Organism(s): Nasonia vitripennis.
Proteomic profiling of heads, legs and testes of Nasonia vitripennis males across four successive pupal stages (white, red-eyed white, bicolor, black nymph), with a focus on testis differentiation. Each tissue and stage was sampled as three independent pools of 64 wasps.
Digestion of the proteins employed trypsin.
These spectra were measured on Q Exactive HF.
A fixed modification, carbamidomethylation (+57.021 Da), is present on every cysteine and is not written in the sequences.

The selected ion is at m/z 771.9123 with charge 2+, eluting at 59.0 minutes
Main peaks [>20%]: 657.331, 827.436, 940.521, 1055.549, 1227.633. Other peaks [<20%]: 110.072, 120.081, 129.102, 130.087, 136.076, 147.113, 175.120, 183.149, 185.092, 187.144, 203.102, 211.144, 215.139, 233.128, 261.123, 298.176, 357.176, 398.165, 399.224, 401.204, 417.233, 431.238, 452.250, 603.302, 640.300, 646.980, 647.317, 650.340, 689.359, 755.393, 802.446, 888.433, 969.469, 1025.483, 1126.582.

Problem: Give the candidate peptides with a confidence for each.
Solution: TTITADLGIPEQQR (prob. 0.99)

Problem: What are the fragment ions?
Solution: y1+ = 175.120 | int IP-CO = 183.149 | b2-H2O+ = 185.092 | int TI-CO = 187.144 | b2+ = 203.102 | int IP = 211.144 | int TI = 215.139 | b3-H2O+ = 298.176 | int ADLG = 357.176 | b4-H2O+ = 399.224 | int ITAD = 401.204 | b4+ = 417.233 | y3+ = 431.238 | b6+ = 603.302 | y5-NH3+ = 640.300 | y5+ = 657.331 | b8-H2O+ = 755.393 | y7+ = 827.436 | y8+ = 940.521 | y9+ = 1055.549 | y10+ = 1126.582 | y11+ = 1227.633

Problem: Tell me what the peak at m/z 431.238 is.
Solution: That's y3+ at m/z 431.238, in other words the last 3 residues (QQR), charge 1+.

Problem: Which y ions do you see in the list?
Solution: y1, y3, y5, y7, y8, y9, y10 and y11.

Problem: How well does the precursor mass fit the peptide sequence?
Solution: Compared with the calculated m/z (771.9097), the error amounts to +3.3 ppm.